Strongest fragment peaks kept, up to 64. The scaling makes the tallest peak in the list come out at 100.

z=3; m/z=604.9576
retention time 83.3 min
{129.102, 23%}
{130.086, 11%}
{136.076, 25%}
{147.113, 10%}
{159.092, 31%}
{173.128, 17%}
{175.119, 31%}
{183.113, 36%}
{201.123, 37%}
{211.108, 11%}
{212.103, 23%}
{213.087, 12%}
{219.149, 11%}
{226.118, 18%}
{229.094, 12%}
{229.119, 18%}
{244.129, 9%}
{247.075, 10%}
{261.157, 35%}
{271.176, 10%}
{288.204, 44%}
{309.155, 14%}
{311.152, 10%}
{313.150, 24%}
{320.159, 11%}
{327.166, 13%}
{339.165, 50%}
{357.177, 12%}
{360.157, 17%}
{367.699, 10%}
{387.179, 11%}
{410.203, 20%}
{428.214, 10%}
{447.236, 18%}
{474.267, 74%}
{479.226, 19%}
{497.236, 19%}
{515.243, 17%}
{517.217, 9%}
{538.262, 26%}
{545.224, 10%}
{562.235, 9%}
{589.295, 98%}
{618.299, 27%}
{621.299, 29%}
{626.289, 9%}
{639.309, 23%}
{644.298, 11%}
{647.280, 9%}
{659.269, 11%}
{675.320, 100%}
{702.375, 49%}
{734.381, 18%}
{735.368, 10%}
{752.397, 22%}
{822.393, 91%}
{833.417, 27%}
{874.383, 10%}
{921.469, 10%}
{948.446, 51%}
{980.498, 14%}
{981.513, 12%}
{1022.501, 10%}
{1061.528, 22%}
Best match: EVQASFETVFGGNWNK - 99%
Monoisotopic mass: 1811.8479 Da; Explained intensity: 42%; Cleavages seen: 12 of 15; Order not fixed by the main ion series: E1-V2, F6-E7, G12-N13
Peaks accounted for: y1 at 147.113, y2 at 261.157, y3 at 447.236, y5 at 618.299, y6 at 675.320, y7 at 822.393, y8 at 921.469, y9 at 1022.501, b2 at 229.119, b3 at 357.177, b4 at 428.214, b5 at 515.243, y1-H2O at 129.102, y1-NH3 at 130.086, y2-NH3 at 244.129, y15-H2O^2 at 833.417, b2-H2O at 211.108, b3-H2O at 339.165, b4-H2O at 410.203, b5-H2O at 497.236, b6-H2O at 644.298, b8-H2O at 874.383, a2 at 201.123, int GGN at 229.094, W immonium at 159.092

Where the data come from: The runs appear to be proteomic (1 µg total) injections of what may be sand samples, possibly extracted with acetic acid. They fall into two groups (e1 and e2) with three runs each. The proteins underwent trypsin digestion. Precursor fragmentation: HCD.